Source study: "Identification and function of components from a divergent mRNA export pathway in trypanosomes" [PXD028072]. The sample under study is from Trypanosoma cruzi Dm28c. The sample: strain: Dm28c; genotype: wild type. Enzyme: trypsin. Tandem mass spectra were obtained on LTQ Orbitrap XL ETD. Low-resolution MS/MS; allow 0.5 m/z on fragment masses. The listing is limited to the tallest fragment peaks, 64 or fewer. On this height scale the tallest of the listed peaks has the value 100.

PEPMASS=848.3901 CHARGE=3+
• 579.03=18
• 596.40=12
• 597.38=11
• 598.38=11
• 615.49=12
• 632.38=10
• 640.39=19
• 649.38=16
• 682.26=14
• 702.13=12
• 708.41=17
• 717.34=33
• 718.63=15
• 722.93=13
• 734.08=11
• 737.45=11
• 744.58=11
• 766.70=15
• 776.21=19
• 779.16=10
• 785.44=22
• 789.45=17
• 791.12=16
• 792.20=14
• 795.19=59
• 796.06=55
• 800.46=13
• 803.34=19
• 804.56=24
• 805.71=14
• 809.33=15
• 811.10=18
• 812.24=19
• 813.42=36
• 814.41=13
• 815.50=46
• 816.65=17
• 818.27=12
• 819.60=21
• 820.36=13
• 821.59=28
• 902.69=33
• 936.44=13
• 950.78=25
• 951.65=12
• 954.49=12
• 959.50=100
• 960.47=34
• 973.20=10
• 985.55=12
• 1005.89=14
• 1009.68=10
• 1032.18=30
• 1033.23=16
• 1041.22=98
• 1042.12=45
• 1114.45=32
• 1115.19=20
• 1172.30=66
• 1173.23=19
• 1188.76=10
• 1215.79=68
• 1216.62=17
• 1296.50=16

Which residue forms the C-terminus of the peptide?
Arginine, written R.

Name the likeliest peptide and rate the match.
ISDFYNTIGVHPTSAEELC[Carbamidomethyl]SM[Oxidation]R (prob. 0.99)

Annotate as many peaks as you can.
y(5): 682.26
y(11): 1296.50
y(12)++: 717.34
y(14)++: 795.19
y(16)++: 902.69
y(17)++: 959.50
y(18)++: 1041.22
y(19)++: 1114.45
y(20)++: 1172.30
y(21)++: 1215.79
b(8): 954.49
b(8)-H2O: 936.44
y(13)++ or b(14)++: 766.70

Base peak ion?
The ion at m/z 959.50 is y(17)++, corresponding to the last 17 residues (NTIGVHPTSAEELCSMR), charge 2+.

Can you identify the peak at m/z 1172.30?
m/z 1172.30 is due to y(20)++, that is, the last 20 residues (DFYNTIGVHPTSAEELCSMR), charge 2+.

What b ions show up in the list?
b8.